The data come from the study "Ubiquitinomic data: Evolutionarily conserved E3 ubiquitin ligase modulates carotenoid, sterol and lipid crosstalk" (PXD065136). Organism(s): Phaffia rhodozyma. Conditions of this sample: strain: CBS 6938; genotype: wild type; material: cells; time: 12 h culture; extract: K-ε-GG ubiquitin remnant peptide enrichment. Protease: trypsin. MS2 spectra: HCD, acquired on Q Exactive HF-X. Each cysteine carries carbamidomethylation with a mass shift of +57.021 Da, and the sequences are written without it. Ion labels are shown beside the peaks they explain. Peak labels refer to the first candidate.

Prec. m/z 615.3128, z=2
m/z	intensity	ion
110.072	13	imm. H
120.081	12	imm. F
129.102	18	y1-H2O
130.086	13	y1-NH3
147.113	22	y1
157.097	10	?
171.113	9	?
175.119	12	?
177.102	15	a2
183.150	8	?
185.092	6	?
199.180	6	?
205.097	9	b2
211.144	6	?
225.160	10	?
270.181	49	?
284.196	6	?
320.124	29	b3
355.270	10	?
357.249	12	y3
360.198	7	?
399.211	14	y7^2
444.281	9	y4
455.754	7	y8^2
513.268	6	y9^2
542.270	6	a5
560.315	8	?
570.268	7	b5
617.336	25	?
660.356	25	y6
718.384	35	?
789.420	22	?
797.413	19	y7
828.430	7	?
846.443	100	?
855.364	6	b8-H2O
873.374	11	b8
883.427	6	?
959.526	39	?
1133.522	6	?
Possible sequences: {"GFDLHSESPLK": "confident"}
Molecular formula: C55H84N14O18
Backbone bonds with an ion: 7 of 10
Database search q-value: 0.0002
From protein: Aspartate-semialdehyde dehydrogenase (A0A0F7SNT6)
Residues: 233-243
Organism: Phaffia rhodozyma
Residues whose order the peaks leave open: G1-F2, S6-E7, P9-L10
Probably mixed in: VGILGATGTVGQR, 2+, precursor 614.85. Ions: b2 157.097, y1 175.119, b3 270.181, y3 360.198, y5 560.315, y6 617.336, y7 718.384, y8 789.420, y9 846.443, y10 959.526